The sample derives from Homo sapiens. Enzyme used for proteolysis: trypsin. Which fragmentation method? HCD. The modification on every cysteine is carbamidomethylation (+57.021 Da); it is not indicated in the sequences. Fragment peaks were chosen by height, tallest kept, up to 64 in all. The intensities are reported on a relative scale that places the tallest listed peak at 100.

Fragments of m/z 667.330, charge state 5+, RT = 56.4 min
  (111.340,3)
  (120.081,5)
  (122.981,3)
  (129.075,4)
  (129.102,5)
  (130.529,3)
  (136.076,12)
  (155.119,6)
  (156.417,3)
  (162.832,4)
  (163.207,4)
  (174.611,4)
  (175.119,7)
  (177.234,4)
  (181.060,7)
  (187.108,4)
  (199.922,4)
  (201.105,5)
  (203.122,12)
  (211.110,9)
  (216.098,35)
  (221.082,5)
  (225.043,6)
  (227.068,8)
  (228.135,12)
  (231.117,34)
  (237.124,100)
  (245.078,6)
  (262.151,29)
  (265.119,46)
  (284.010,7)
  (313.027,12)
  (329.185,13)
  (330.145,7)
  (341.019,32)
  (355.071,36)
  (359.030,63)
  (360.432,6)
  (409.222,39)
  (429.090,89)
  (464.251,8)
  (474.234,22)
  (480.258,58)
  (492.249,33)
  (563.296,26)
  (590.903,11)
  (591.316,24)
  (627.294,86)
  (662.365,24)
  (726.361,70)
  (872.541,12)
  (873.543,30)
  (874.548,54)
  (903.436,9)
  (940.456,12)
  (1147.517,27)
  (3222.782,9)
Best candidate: TYAGVVNSQLSQLPPHSIDQGAEDVVM[Oxidation]AFSR - fairly high
Mods: oxidation on M27
Molecular formula: C144H226N40O49S
Calculated mass: 3331.6143 Da
Intensity explained: 56%
Backbone bonds with an ion: 10 of 30
Protein's organism: Homo sapiens
Neutral mass: 3331.614 Da
Peak annotations: Imm-F 120.081; Imm-Y 136.076; y1 175.119; int. SQ 216.098; int. ED-H2O 227.068; int. AGV 228.135; a2 237.124; int. ED 245.078; y2 262.151; b2 265.119; int. SQL 329.185; int. NSQ 330.145; y3 409.222; a5 464.251; b5-H2O 474.234; y4 480.258; b5 492.249; y5-CH4SO 563.296; b6 591.316; y5 627.294; y6-CH4SO 662.365; y6 726.361; y8 940.456